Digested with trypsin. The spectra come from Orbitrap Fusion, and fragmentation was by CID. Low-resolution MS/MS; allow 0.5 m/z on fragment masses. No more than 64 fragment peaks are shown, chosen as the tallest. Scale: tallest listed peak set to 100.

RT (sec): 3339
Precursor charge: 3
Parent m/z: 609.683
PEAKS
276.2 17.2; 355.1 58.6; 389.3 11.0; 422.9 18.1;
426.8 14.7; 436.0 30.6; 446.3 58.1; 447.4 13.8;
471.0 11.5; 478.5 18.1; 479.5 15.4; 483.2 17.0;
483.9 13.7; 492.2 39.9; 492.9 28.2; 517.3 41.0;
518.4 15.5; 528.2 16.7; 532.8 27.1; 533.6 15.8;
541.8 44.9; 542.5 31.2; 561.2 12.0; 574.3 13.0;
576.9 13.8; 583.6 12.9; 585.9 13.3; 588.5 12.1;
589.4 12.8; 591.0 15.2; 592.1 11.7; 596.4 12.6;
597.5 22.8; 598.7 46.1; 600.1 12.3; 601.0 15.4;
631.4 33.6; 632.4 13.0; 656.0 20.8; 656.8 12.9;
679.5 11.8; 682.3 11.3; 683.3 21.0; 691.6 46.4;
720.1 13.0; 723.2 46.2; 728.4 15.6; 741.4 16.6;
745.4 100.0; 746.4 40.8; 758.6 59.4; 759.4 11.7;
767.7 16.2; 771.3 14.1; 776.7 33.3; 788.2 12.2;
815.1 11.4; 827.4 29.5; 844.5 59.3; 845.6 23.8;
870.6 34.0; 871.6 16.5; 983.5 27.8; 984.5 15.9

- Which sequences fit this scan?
  - ERVGTIDVLVNNAGITR 99%

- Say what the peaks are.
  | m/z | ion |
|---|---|
| 276.2 | y2 |
| 389.3 | y3 |
| 422.9 | y8 2+ |
| 436.0 | b8 2+ |
| 446.3 | y4 |
| 447.4 | y4 isotope |
| 492.2 | b9 2+ |
| 517.3 | y5 |
| 518.4 | y5 isotope |
| 532.8 | b10-H2O 2+ |
| 541.8 | b10 2+ |
| 598.7 | b11 2+ |
| 631.4 | y6 |
| 632.4 | y6 isotope |
| 656.0 | b12 2+ |
| 691.6 | b13 2+ |
| 720.1 | b14 2+ |
| 728.4 | y7-NH3 |
| 745.4 | y7 |
| 746.4 | y7 isotope |
| 771.3 | b7 or y15 2+ |
| 776.7 | b15 2+ |
| 827.4 | y8-NH3 or b16 2+ |
| 844.5 | y8 |
| 845.6 | y8 isotope |
| 870.6 | b8 |
| 871.6 | b8 isotope |
| 983.5 | b9 |
| 984.5 | b9 isotope |

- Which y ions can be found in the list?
  y2, y3, y4, y5, y6, y7 and y8.

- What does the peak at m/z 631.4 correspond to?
  Assignment for m/z 631.4: y6, i.e. the last 6 residues (NAGITR), charge 1+.

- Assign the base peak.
  m/z 745.4 = y7; the last 7 residues (NNAGITR), charge 1+.

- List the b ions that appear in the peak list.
  b8, b9, b10, b11, b12, b13, b14 and b15.